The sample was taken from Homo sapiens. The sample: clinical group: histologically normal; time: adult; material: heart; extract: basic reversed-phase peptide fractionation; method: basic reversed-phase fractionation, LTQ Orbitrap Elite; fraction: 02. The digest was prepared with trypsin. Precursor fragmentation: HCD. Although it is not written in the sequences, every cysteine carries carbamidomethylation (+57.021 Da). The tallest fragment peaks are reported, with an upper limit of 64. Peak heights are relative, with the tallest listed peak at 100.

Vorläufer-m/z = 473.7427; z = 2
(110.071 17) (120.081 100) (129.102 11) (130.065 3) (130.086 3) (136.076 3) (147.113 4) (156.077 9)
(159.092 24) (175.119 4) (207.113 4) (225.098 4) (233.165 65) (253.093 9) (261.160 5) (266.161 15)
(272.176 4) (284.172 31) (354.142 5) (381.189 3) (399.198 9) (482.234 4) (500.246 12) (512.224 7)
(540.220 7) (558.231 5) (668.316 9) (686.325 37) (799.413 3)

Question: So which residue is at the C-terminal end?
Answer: K = lysine.

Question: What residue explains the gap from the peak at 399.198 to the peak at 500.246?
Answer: Spacing 101.048 -> threonine (T), residue mass 101.048.

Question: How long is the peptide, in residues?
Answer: The peptide has 7 residues.

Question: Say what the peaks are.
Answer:
y1 +K: 147.113
y2 +H: 284.172
y3 +N[Deamidated]: 399.198
y4 +T: 500.246
y5 +W: 686.325
y6 +I: 799.413
b2 +FI: 261.160
y1-H2O: 129.102
y1-NH3: 130.086
y2-H2O: 266.161
y3-H2O: 381.189
y4-H2O: 482.234
y5-H2O: 668.316
a2: 233.165
int(N[Deamidated]H-CO): 225.098
int(N[Deamidated]H): 253.093
int(TN[Deamidated]H): 354.142
int(WTN[Deamidated]H): 540.220
immonium H: 110.071
immonium F: 120.081
immonium W: 159.092

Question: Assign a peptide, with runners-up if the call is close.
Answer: FIWTN[Deamidated]HK (confidence 99%)

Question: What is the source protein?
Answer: NADH dehydrogenase [ubiquinone] 1 alpha subcomplex subunit 12 (NDUFA12, Q9UI09), residues 108 to 114.

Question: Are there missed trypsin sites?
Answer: No missed sites.

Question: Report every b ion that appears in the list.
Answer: b2.